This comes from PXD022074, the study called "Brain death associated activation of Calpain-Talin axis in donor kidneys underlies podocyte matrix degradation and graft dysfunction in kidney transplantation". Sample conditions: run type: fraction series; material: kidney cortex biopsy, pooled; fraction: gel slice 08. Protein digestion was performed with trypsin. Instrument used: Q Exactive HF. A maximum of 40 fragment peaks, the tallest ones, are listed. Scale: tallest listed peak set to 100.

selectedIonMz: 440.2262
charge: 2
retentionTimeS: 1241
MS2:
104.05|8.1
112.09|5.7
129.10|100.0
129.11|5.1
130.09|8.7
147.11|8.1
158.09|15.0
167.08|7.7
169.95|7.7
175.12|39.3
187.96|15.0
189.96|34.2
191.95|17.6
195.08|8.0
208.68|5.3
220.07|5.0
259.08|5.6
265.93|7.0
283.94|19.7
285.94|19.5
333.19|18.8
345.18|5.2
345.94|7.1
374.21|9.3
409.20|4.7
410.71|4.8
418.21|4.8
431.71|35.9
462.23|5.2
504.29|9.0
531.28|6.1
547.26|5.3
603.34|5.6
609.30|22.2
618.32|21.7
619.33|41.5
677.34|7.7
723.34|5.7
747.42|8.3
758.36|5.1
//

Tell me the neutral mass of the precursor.
878.438 Da = 2 × (m/z − 1.00728).

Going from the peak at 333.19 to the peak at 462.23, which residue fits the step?
Gap 129.04: glutamate (E), residue mass 129.04.

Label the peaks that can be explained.
175.12 -> y1 | 333.19 -> y3 | 462.23 -> y4 | 609.30 -> y5 | 418.21 -> b3 | 547.26 -> b4 | 158.09 -> y1-17 | 431.71 -> prec-17(2+) | 112.09 -> imm(R-17) | 129.11 -> imm(R)

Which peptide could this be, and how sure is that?
NRFEGTR
Est. probability: 95%

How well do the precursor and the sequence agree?
The m/z should be 440.2252 in theory, so the error is +2.3 ppm.

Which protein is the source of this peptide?
Rho GTPase-activating protein 10 (ARHGAP10, A1A4S6), residues 237 to 243; the same sequence is also encoded elsewhere (other genes: 1).